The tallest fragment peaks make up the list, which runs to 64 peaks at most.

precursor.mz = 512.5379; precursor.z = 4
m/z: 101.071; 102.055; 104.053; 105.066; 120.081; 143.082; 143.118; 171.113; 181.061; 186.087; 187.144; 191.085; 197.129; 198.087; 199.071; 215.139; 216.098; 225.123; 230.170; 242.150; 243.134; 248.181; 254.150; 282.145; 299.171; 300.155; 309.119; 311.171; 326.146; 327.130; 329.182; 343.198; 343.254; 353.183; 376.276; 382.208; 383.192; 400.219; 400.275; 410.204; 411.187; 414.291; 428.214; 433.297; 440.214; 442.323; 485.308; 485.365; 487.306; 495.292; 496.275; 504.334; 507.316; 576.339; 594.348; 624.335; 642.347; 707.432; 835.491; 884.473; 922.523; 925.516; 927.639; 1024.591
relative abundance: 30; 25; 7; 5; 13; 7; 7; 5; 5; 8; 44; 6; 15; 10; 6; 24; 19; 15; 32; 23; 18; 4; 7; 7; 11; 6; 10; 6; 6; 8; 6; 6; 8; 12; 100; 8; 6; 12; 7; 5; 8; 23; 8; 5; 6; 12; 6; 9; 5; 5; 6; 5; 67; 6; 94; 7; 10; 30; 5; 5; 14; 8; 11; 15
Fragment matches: 376.276 y1 +K(tmt) | 507.316 y2 +M | 594.348 y3 +S | 707.432 y4 +L | 835.491 y5 +Q | 922.523 y6 +S | 215.139 b2 +TL | 343.198 b3 +Q | 400.219 b4 +G | 642.347 b6 +LE | 884.473 b8 +IE | 576.339 y3-H2O | 197.129 b2-H2O | 382.208 b4-H2O | 383.192 b4-NH3 | 495.292 b5-H2O | 496.275 b5-NH3 | 624.335 b6-H2O | 187.144 a2 | 143.118 internal GL-CO | 171.113 internal GL | 186.087 internal QG | 198.087 internal QS-H2O | 216.098 internal QS | 225.123 internal LE-H2O | 242.150 internal LQ | 243.134 internal LE | 282.145 internal GLE-H2O | 299.171 internal LQG | 300.155 internal GLE | 311.171 internal LQS-H2O | 329.182 internal LQS | 428.214 internal QGLE | 101.071 imm. Q | 102.055 imm. E | 104.053 imm. M | 230.170 whole tag
ID: TLQGLEIELQSQLSMK(tmt) - 85%; alternatively TIQGLEIELQSQLSMK(tmt) - 15%
Elemental formula: C86[13C]4H156N21[15N]O29S | Precursor error: -0.4 ppm | Share of listed intensity explained: 76% | Bonds covered: 11 of 15 | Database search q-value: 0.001

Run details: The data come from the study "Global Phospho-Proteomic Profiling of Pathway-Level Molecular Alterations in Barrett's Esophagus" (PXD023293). Taxon: Homo sapiens. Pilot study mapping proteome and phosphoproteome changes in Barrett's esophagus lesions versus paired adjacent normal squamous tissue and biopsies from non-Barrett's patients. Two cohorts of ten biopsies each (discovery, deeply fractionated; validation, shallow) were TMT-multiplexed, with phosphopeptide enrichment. Recorded for this sample: material: esophageal biopsy; multiplexed: Barrett's esophagus, paired adjacent normal and non-Barrett's control biopsies. Cleaved with trypsin. The peptides were measured on Q Exactive HF-X. Fragment m/z values are singly charged equivalents where a charge could be assigned, and as recorded otherwise.